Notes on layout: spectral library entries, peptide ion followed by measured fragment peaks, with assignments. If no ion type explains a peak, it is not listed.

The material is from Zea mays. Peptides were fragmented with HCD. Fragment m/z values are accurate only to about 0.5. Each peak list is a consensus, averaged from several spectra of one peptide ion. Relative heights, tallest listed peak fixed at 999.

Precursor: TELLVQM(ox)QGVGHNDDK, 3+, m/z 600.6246
147.16/203 (y1)
203.18/785 (a2)
213.20/151 (b2-H2O)
231.14/999 (b2)
246.27/131 (y4^2)
262.25/265 (y2)
344.27/334 (b3)
491.31/166 (y4)
556.54/149 (b5)
558.70/166 (b10^2 or y10^2)
622.89/187 (y11^2)
672.44/387 (y12^2)
685.41/433 (y6)
686.41/159 (y6+i)
784.56/126 (y7)
785.51/229 (y14^2)
841.53/409 (y8)
842.52/125 (y8+i)
952.46/185 (y9-NH3)
1116.52/157 (y10)
How sure: 99%

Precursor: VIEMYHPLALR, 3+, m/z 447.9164
136.07/103 (imm(Y))
157.11/30 (y1-H2O)
175.08/124 (y1)
185.11/392 (a2)
213.19/37 (b2)
285.23/41 (y5^2)
288.20/23 (y2)
353.61/100 (y6^2)
359.27/61 (y3)
360.28/19 (y3+i)
435.38/23 (y7^2)
472.36/71 (y4)
552.41/66 (y5-NH3)
565.48/43 (y9^2)
569.43/999 (y5)
570.39/178 (y5+i)
621.98/20 (y10^2)
706.53/192 (y6)
707.46/35 (y6+i)
869.56/112 (y7)
870.66/44 (y7+i)
1000.56/45 (y8)
1001.63/18 (y8+i)
How sure: 99%

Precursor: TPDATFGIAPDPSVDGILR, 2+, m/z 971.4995
171.14/61 (a2)
175.15/135 (y1)
199.22/94 (b2)
288.26/92 (y2)
314.18/139 (b3)
357.30/96 (a4)
367.19/147 (b4-H2O)
385.19/125 (b4)
458.34/291 (y4)
459.38/75 (y4+i)
468.27/121 (b5-H2O)
486.37/100 (b5 or y9^2)
615.39/97 (b6-H2O)
672.35/138 (b7-H2O or y6)
690.40/100 (b7)
775.53/128 (a8)
785.48/78 (b8-H2O)
803.59/64 (b8)
838.54/80 (y8-H2O)
856.59/999 (y8)
857.59/350 (y8+i)
1068.61/412 (y10)
1069.61/159 (y10+i)
1139.68/391 (y11)
1140.65/123 (y11+i)
1252.78/70 (y12)
1309.74/274 (y13)
1310.76/103 (y13+i)
1456.88/158 (y14)
1457.91/77 (y14+i)
1557.94/89 (y15)
How sure: 99%

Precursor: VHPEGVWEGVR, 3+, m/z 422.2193
157.20/63 (y1-H2O)
158.24/189 (y1-NH3)
159.21/999 (imm(W))
166.16/177 (y3^2)
175.21/447 (y1)
209.23/97 (a2)
232.24/58 (b4^2)
237.23/508 (b2)
257.20/47 (y2-NH3)
274.27/62 (y2)
314.27/80 (y3-NH3)
331.30/765 (y3)
442.30/238 (y4-H2O)
460.31/763 (y4)
461.32/103 (y4+i)
502.31/46 (b5-H2O)
520.34/225 (b5)
619.45/210 (b6)
620.42/41 (b6+i)
646.43/424 (y5)
647.40/88 (y5+i)
805.45/38 (b7)
How sure: 99%

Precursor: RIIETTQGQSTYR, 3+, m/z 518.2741
136.13/100 (imm(Y))
158.20/60 (y1-NH3)
175.24/218 (y1)
270.30/97 (b2)
321.28/88 (y2-NH3)
338.35/157 (y2)
355.39/96 (a3)
383.42/314 (b3)
439.35/176 (y3)
484.45/110 (a4)
512.45/520 (b4)
513.41/88 (b4+i)
526.39/609 (y4)
527.38/104 (y4+i)
585.50/99 (a5)
595.50/424 (b5-H2O)
613.51/351 (b5)
614.57/78 (b5+i)
637.40/85 (y5-NH3)
654.46/216 (y5)
693.47/61 (y6-H2O)
694.42/131 (y6-NH3)
696.51/294 (b6-H2O)
711.46/999 (y6)
712.44/223 (y6+i)
714.52/250 (b6)
715.52/60 (b6+i)
822.47/206 (y7-NH3)
839.49/311 (y7)
840.48/69 (y7+i)
842.55/108 (b7)
899.59/69 (b8)
How sure: 99%